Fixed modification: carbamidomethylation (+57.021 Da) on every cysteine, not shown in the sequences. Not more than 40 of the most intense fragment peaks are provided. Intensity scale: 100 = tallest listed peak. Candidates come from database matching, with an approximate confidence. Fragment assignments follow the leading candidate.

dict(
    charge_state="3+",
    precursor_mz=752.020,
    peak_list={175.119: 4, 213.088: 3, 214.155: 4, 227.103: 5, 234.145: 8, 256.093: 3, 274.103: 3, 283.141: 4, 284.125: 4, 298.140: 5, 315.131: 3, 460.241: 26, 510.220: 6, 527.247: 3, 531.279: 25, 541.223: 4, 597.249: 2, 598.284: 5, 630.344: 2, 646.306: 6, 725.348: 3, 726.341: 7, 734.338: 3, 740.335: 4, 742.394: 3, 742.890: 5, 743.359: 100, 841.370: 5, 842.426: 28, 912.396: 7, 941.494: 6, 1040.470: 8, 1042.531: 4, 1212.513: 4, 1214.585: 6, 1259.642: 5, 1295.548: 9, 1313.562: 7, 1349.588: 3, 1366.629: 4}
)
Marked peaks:
- y_2, 234.145
- y_4, 460.241
- y_5, 531.279
- y_6, 646.306
- y_7, 743.359
- y_8, 842.426
- y_9, 941.494
- y_12, 1214.585
- b_5, 527.247
- b_6, 598.284
- b_7, 726.341
- b_8, 841.370
- b_10, 1040.470
- b_12, 1212.513
- b_13, 1313.562
- y_7-H2O, 725.348
- b_3-H2O, 283.141
- b_3-NH3, 284.125
- b_5-NH3, 510.220
- b_13-H2O, 1295.548
- int PD, 213.088
- int PE, 227.103
- int GDT-H2O, 256.093
- int GDT, 274.103
- int PEA, 298.140
- int AQD, 315.131
- int PEAQD, 541.223
- int PDAPES, 597.249
Best candidate: GDKPEAQDAQGDTVVPDAPESK
Reliability: 99%
Calculated monoisotopic mass: 2253.0397 Da
Share of listed intensity explained: 86%
Cleavages seen: 13 of 21
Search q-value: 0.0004
Source protein: K Homology domain-containing protein (SMACR_04885, A0A8S8ZYY1)
Stretches of unproven order: G1-E5, A9-Q10, G11-D12, P19-E20, S21-K22

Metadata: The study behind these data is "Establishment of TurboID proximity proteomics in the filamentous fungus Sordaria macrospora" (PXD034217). Taxon: Sordaria macrospora. Mycelium ground in liquid nitrogen, lysed, SDS-denatured; biotinylated proteins enriched on Strep-Tactin Sepharose, short SDS-PAGE, in-gel trypsin digest, C18 StageTips; nanoLC C18 50 cm, Q Exactive HF, HCD, label-free quantification (MaxQuant). Experimental condition: material: mycelium; medium: Sordaria Westergaard's medium with 50 nM biotin and 40 mg/L arginine; time: 4 days growth; treatment: biotin boost 10 µM, 30 min; extract: biotin affinity purification (Strep-Tactin). Digestion of the proteins employed trypsin. What were the spectra measured on? Q Exactive HF. Note that fragments of known charge are reported as if singly charged.